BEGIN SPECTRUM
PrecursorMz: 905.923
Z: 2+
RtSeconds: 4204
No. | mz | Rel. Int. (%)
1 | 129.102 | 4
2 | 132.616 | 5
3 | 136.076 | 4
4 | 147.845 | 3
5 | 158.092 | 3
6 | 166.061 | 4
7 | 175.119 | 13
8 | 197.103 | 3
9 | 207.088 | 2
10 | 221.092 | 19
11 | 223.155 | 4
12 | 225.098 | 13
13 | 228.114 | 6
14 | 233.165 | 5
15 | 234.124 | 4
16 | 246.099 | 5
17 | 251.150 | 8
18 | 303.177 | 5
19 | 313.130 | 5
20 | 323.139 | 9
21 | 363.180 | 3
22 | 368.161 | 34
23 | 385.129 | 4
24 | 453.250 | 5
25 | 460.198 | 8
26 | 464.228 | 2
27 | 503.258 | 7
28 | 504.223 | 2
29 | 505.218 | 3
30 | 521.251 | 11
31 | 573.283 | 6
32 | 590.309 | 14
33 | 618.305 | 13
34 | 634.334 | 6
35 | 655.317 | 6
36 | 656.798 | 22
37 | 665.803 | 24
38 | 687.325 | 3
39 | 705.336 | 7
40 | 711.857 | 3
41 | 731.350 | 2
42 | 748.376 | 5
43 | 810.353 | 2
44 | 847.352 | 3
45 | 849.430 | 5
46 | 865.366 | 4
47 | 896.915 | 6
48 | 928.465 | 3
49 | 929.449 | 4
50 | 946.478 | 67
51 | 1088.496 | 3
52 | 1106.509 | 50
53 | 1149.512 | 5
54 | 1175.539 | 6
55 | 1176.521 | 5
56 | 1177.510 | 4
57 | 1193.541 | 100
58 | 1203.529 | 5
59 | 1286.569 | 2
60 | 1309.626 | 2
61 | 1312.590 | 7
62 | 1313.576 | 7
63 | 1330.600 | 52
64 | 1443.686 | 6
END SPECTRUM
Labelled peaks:
175.119,y1
363.180,y3
464.228,y4
521.251,y5
634.334,y6
748.376,y7
849.430,y8
946.478,y9
1106.509,y10
1193.541,y11
1330.600,y12
665.803,y12++
1443.686,y13
221.092,b2
368.161,b3
618.305,b5
705.336,b6
865.366,b7
1177.510,b10
158.092,y1-NH3
504.223,y5-NH3
731.350,y7-NH3
928.465,y9-H2O
929.449,y9-NH3
1088.496,y10-H2O
1175.539,y11-H2O
1176.521,y11-NH3
1312.590,y12-H2O
1313.576,y12-NH3
656.798,y12-H2O++
687.325,b6-H2O
847.352,b7-H2O
810.353,b15-NH3++
590.309,a5
1149.512,a10
896.915,precursor-H2O++
197.103,int. HS-CO
207.088,int. HS-H2O
223.155,int. IH-CO
225.098,int. HS
251.150,int. IH
385.129,int. HSC[+57.0215]
136.076,imm. Y
Potential peptides:
1. YGFIHSC[+57.0215]PTNLGTGMR (prob. 99%)
Modifications: carbamidomethylation on C7
Formula: C78H119N23O23S2
Calculated mass: 1809.8291 Da
Intensity explained: 85%
Observed mass: 1809.831 Da

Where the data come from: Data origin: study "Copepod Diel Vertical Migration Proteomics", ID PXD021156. The study examines how daily physiological rhythms and diel vertical migration affect the metabolism of the subtropical copepod Pleuromamma xiphias. Individual copepods were collected in plankton tows at different times of day, representing different phases of migration, and were analysed by label-free proteomics with repeat injections. Digestion: trypsin. Note that the data were acquired on Q Exactive with HCD fragmentation.